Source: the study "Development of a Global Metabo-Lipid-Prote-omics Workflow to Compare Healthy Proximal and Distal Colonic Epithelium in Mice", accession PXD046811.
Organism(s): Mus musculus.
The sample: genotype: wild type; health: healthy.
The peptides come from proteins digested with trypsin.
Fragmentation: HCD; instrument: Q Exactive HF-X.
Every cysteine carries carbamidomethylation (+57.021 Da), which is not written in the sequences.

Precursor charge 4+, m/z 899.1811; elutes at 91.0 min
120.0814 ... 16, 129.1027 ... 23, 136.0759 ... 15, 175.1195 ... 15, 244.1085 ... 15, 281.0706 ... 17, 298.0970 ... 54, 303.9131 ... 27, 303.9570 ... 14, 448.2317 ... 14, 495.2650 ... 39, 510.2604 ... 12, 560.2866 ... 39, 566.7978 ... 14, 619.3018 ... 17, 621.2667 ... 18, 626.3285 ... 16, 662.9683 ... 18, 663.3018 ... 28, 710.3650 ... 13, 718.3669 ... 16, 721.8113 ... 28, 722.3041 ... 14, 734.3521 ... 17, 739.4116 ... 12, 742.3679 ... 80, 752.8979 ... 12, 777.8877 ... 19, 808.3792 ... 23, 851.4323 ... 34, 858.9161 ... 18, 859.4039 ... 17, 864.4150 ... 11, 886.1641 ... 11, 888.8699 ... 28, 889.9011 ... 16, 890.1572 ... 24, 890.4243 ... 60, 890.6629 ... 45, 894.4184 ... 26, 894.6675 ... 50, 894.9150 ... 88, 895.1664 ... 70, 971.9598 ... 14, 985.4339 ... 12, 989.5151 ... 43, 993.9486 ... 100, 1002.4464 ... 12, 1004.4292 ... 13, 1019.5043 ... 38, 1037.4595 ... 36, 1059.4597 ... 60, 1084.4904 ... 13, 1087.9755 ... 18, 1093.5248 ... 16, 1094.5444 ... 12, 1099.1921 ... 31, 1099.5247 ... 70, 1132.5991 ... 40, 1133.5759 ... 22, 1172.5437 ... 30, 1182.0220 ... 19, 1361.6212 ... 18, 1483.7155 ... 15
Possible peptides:
* LETFKN[+0.9840]ADVLVSTTSPLGNDEPYTEHIGACGEK (confidence 0.80)
Peaks accounted for: 120.08 -> imm. F | 129.10 -> y1-H2O | 136.08 -> imm. Y | 510.26 -> b9++ | 566.80 -> b10++ | 621.27 -> y6 | 662.97 -> y18+++ | 663.30 -> y18+++ 13C | 710.37 -> b13++ | 734.35 -> y7 | 888.87 -> y16++ | 894.67 -> precursor-H2O++++ | 894.92 -> precursor-NH3++++ | 895.17 -> precursor-NH3++++ 13C | 985.43 -> y18-NH3++ | 993.95 -> y18++ | 1019.50 -> b9 | 1037.46 -> y19++ | 1084.49 -> y10-NH3 | 1087.98 -> y20++ | 1132.60 -> b10 | 1182.02 -> y22++ | 1361.62 -> y12